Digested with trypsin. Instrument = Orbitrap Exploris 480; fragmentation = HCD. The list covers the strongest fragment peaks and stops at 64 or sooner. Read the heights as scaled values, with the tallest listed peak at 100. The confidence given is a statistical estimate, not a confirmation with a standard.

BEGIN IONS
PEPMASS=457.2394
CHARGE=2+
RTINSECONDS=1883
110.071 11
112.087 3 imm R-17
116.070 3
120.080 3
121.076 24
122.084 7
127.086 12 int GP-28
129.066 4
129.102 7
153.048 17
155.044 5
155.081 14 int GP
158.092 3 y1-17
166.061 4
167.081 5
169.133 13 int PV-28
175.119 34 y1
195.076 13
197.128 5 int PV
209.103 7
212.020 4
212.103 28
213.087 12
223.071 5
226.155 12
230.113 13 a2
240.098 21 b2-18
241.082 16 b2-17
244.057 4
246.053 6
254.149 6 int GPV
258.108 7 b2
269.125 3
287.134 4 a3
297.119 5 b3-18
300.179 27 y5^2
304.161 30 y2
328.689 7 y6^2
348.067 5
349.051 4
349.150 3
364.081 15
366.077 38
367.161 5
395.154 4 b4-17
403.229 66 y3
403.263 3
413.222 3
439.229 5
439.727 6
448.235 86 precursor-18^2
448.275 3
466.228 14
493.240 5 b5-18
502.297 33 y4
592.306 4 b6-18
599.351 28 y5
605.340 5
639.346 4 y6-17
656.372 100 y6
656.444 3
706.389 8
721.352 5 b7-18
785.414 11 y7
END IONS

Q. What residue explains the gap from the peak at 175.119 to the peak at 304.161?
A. That is a gap of 129.042, so it matches glutamate (E) (residue mass 129.043).

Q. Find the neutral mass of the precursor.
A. With 1.00728 as the proton mass, (m/z − 1.00728) × 2 = 912.464 Da.

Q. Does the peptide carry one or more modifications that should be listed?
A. No, nothing to report.

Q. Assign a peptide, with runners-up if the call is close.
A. QEGPVVER
ID confidence: 99%
Other candidates: n/a